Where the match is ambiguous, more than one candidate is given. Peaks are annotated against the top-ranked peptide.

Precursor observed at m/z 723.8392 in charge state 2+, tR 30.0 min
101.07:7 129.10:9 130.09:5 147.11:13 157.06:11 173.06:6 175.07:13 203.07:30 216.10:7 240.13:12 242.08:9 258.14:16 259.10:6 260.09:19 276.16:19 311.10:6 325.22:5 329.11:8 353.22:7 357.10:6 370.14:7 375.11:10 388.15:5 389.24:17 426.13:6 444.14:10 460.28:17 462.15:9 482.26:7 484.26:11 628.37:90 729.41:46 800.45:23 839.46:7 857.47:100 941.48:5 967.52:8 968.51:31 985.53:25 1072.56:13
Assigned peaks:
imm(Q)	101.07
y1-H2O+	129.10
y1-NH3+	130.09
y1+	147.11
int(DG)	173.06
a2+	175.07
b2+	203.07
int(SQ)	216.10
int(PAA)	240.13
b3-H2O+	242.08
y2-H2O+	258.14
b3+	260.09
y2+	276.16
int(PAAI)	353.22
b4-H2O+	357.10
b4+	375.11
int(GN[Deamidated]SQ)	388.15
y3+	389.24
b5-H2O+	444.14
y4+	460.28
b5+	462.15
int(PAAIE)	482.26
y10-H2O++	484.26
y6+	628.37
y7+	729.41
y8+	800.45
y9-H2O+	839.46
y9+	857.47
y10-H2O+	967.52
y10-NH3+	968.51
y10+	985.53
y11+	1072.56
Suggested sequence: SDGN[Deamidated]SQGATPAAIEK
Est. probability: 0.99
Lower-ranked matches: n/a
Elemental formula: C58H95N17O26
Matched intensity: 92%
Bond coverage: 12 of 14
Measured neutral mass: 1445.664 Da

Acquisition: organism=Homo sapiens. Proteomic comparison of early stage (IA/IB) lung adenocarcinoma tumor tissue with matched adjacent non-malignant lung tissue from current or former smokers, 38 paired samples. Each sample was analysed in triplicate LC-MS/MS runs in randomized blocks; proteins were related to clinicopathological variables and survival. The sample: material: lung tissue; clinical group: adjacent non-malignant lung tissue; method: nanoLC-MS/MS, Q Exactive Plus, data-dependent, label-free. The spectra were recorded with HCD fragmentation.